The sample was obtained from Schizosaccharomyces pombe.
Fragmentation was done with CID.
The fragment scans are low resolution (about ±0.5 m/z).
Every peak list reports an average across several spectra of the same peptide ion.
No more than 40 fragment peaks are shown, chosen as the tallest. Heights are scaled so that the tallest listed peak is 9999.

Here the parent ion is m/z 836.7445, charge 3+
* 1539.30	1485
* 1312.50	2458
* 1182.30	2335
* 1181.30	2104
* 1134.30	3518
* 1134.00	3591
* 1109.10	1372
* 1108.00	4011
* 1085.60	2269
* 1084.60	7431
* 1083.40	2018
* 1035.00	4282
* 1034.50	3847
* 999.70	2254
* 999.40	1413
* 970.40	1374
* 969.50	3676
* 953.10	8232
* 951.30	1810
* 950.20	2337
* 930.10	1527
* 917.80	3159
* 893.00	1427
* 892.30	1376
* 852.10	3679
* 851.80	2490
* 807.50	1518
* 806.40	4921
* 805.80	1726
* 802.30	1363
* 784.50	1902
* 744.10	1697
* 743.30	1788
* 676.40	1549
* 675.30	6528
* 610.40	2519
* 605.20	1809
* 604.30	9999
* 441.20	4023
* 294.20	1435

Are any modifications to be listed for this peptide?
Modified: yes (oxidation on M19).

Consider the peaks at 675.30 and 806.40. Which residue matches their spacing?
Peak-to-peak difference 131.10; matches methionine (M), residue mass 131.04.

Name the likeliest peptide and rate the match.
IQVVAVNDPFIDLDYMAYM[Oxidation]FK
Reliability: 99%
Alternatives: none close

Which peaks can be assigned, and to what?
294.20 y2, 441.20 y3, 604.30 y4, 605.20 y4 isotope, 610.40 b6, 675.30 y5, 676.40 y5 isotope, 806.40 y6, 807.50 y6 isotope, 852.10 b15^2+, 893.00 y14^2+, 917.80 b16^2+, 950.20 y15^2+, 953.10 b17^2+, 969.50 y7, 970.40 y7 isotope, 999.70 y16^2+, 1034.50 b18^2+, 1084.60 y18^2+ or y8, 1108.00 b19^2+, 1134.00 y19^2+, 1312.50 y10

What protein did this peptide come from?
Glyceraldehyde-3-phosphate dehydrogenase 2 (gpd3, O43026), residues 28 to 48.